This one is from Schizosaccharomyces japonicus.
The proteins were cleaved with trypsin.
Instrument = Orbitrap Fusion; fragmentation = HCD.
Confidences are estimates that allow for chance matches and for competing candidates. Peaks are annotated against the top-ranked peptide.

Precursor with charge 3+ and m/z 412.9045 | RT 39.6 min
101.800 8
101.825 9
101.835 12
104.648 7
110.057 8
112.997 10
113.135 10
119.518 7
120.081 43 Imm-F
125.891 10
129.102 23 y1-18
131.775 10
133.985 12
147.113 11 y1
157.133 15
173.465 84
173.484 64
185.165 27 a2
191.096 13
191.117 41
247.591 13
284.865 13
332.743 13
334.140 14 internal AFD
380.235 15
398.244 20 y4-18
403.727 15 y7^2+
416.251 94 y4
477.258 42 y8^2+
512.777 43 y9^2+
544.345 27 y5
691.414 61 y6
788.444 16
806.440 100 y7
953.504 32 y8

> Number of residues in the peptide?
Residue count: 11.

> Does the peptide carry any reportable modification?
No modification to report.

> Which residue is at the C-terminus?
Lysine (K).

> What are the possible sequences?
1. VLAFDFKPTAK, secure, 99%

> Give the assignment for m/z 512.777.
Identity of m/z 512.777: y9^2+ - the last 9 residues (AFDFKPTAK), charge 2+.

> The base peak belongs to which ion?
The peak at m/z 806.440 is the ion y7, which here means the last 7 residues (DFKPTAK), charge 1+.

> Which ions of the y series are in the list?
y1, y4, y5, y6, y7, y8 and y9.

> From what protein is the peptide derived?
IMPcyclohydrolase/phosphoribosylaminoimidazoleca rboxamideformyltransferase (ade10, B6K7H0), residues 465 to 475.